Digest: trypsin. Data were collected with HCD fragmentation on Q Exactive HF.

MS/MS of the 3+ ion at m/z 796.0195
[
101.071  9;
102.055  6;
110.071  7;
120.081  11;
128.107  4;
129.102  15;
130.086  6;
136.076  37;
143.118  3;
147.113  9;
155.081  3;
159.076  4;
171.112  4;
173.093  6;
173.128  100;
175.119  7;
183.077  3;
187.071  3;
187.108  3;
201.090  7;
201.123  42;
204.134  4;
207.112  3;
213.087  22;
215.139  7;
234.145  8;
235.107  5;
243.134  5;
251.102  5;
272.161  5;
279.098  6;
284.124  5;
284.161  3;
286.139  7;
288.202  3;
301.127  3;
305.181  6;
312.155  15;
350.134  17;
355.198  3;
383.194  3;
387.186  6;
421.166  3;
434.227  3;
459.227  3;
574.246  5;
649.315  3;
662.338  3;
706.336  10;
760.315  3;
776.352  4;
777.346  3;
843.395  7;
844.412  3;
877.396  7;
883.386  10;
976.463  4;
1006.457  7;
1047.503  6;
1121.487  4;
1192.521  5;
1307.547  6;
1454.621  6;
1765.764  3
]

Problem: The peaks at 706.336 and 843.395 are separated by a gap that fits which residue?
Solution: The peaks are 137.059 apart, matching histidine (H) with residue mass 137.059.

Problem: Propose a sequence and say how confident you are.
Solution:
  TVADYAPDVFDADYHGSQEASK, 0.99

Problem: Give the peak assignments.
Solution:
- 101.071: imm Q
- 102.055: imm E
- 110.071: imm H
- 120.081: imm F
- 129.102: y1-H2O
- 130.086: y1-NH3
- 136.076: imm Y
- 143.118: int. VA-CO
- 147.113: y1
- 159.076: int. AS
- 171.112: int. VA
- 173.128: a2
- 187.071: int. AD
- 201.123: b2
- 207.112: int. YA-CO
- 213.087: int. PD
- 234.145: y2
- 235.107: int. YA
- 251.102: int. DY-CO
- 272.161: b3
- 279.098: int. DY
- 284.124: int. APD
- 286.139: int. VAD
- 301.127: int. YH
- 305.181: y3
- 312.155: int. PDV
- 350.134: int. ADY
- 383.194: int. APDV
- 387.186: b4
- 434.227: y4
- 459.227: int. PDVF
- 574.246: int. PDVFD
- 649.315: y6
- 706.336: y7
- 777.346: y14 2+
- 843.395: y8
- 883.386: y16 2+
- 1006.457: y9
- 1121.487: y10
- 1192.521: y11
- 1307.547: y12
- 1454.621: y13
- 1765.764: y16

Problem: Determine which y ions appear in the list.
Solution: y1, y2, y3, y4, y6, y7, y8, y9, y10, y11, y12, y13, y14 and y16.

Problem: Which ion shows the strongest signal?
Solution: The annotation at m/z 173.128 is a2, which stands for the first 2 residues (TV), charge 1+, minus CO.

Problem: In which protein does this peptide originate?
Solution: Uncharacterized protein (PCOR1329_LOCUS21073, A0ABN9RIP1, Prorocentrum cordatum), residues 748 to 769 (other genes whose proteins hold it: 1).